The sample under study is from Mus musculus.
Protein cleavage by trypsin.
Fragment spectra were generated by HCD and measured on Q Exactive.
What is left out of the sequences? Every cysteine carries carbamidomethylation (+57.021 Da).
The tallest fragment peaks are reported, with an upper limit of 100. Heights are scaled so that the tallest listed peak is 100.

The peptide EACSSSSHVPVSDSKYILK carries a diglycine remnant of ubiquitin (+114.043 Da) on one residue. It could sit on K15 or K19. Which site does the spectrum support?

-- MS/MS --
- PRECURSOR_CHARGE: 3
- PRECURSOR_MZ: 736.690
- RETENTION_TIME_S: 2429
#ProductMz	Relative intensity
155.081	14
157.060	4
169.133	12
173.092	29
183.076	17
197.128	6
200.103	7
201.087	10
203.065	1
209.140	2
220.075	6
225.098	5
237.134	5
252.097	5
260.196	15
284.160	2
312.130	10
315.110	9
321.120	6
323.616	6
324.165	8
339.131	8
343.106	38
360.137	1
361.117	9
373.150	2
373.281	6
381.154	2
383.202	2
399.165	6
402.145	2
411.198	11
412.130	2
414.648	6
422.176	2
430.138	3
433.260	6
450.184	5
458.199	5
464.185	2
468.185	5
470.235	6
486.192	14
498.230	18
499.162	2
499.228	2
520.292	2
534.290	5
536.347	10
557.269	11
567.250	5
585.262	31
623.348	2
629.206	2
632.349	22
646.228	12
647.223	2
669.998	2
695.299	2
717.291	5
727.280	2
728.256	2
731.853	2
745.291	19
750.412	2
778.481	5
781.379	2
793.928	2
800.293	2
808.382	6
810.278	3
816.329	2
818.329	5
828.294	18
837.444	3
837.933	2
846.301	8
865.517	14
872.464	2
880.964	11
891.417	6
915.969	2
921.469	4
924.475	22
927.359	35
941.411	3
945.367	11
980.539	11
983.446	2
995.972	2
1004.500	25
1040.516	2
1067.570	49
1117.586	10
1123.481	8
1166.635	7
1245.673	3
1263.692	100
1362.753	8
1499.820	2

K15, not K19, is consistent with y_2 at 260.196, y_3 at 373.281 and y_4 at 536.347. The modification lies on K15, hence EACSSSSHVPVSDSK(gg)YILK.

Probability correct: 99%
Fragment assignments:
m/z 1263.692: y_10
m/z 1067.570: y_8
m/z 343.106: b_3-H2O
m/z 927.359: b_9-H2O
m/z 173.092: a_2
m/z 1004.500: y_17(2+)
m/z 924.475: y_16(2+)
m/z 632.349: y_10(2+)
m/z 828.294: b_8-H2O
m/z 183.076: b_2-H2O
m/z 260.196: y_2
m/z 865.517: y_6
m/z 169.133: int VP-CO
m/z 880.964: y_15(2+)
m/z 411.198: int SSHV
m/z 945.367: b_9
m/z 980.539: y_7
m/z 536.347: y_4
m/z 312.130: int SSH
m/z 201.087: b_2
m/z 361.117: b_3
m/z 1123.481: b_11-H2O
m/z 324.165: int SHV
m/z 846.301: b_8
m/z 1362.753: y_11
m/z 1166.635: y_9
m/z 197.128: int VP
m/z 399.165: int SSSH
m/z 373.281: y_3
m/z 433.260: y_6(2+)
m/z 414.648: b_8-H2O(2+)
m/z 237.134: int HV
m/z 778.481: y_5
m/z 225.098: int SH
m/z 534.290: y_8(2+)
m/z 430.138: b_4-H2O
m/z 1245.673: y_10-H2O
m/z 837.444: y_14(2+)
m/z 995.972: y_17-NH3(2+)
m/z 209.140: int HV-CO
m/z 750.412: y_12(2+)
m/z 669.998: y_17(3+)
m/z 793.928: y_13(2+)
m/z 623.348: y_10-H2O(2+)
m/z 915.969: y_16-NH3(2+)
m/z 1499.820: y_12
m/z 464.185: b_9-H2O(2+)
m/z 284.160: int PVS
m/z 203.065: int SD